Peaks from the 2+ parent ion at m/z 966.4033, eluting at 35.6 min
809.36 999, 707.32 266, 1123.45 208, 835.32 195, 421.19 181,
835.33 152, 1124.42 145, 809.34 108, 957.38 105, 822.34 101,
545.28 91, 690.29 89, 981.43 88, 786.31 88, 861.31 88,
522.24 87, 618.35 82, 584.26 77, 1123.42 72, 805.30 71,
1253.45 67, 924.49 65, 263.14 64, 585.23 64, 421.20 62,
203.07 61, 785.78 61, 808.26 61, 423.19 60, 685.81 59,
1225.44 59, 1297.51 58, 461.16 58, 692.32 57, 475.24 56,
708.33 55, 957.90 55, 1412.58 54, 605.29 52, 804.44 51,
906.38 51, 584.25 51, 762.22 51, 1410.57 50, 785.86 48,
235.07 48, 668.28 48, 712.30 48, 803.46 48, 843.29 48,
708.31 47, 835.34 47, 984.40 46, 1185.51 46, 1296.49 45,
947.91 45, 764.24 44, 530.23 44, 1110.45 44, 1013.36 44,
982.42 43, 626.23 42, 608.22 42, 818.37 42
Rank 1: YIIMN(+0.98)ADEGDP(+15.99)GAFMDR
Confidence: outside chance, 10%
Competing matches: YIIMN(+0.98)ADEGDPGAFM(+15.99)DR [outside chance, 10%]; YIIMNADEGDPGAFM(+15.99)DR via the M+1 peak [outside chance, 10%]
Measured neutral mass: 1930.792 Da
Marked peaks for the leading candidate: 421.19 [y3], 809.36 [y7], 906.38 [y8-H2O], 957.90 [p-NH3^2], 981.43 [y9], 1110.45 [y10], 1123.45 [b10], 1296.49 [y12]

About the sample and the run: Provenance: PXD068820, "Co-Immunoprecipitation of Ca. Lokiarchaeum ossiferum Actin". The sample was taken from Candidatus Lokiarchaeum ossiferum. Experimental condition: material: formaldehyde-crosslinked cell lysate; treatment: IgG beads (control); extract: immunoprecipitation, on-bead digest. The peptides result from digestion with trypsin. Instrument of acquisition: timsTOF HT.